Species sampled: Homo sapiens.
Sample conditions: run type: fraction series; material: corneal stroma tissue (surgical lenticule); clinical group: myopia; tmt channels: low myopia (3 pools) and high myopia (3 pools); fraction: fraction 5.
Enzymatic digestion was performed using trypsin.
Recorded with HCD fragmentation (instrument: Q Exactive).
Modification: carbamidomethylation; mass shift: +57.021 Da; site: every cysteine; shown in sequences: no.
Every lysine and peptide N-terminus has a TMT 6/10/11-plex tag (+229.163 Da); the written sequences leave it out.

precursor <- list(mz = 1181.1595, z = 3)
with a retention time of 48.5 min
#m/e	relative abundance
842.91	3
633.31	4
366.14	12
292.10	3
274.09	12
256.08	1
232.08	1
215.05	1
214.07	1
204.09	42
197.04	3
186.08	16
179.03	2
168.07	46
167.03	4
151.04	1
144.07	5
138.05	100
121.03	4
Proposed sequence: unknown